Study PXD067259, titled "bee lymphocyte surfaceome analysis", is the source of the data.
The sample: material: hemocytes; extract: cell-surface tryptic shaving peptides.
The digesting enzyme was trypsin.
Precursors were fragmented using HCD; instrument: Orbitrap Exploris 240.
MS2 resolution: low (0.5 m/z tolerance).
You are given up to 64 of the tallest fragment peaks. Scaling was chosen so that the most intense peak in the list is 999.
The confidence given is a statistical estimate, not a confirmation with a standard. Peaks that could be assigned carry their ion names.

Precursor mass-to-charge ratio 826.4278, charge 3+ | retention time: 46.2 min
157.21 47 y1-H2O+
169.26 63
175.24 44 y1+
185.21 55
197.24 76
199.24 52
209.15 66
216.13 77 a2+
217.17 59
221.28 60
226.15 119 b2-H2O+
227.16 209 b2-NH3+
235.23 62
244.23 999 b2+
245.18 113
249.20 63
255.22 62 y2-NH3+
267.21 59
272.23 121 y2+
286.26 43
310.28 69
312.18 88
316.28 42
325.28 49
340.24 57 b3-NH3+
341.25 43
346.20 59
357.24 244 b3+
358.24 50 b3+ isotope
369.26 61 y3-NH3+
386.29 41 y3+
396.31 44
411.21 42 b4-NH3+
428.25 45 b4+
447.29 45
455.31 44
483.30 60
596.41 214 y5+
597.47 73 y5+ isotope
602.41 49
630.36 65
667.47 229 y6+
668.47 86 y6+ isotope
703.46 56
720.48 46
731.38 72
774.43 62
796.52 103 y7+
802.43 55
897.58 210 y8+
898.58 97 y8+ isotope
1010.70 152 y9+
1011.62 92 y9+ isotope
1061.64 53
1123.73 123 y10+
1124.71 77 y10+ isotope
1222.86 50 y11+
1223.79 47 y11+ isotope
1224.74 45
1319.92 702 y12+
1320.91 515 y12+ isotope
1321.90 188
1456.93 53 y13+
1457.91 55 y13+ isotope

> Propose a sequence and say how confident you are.
DQLATFSEEHPVLLTEAPLNPR
Conf.: firm, 99%
Alternatives: -

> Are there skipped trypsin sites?
Zero missed sites.

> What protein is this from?
Beta-centractin (551438, A0A7M7TFU6), residues 97 to 118.

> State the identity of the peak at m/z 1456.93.
m/z: 1456.93 | Ion: y13+ | Description: the last 13 residues (HPVLLTEAPLNPR), charge 1+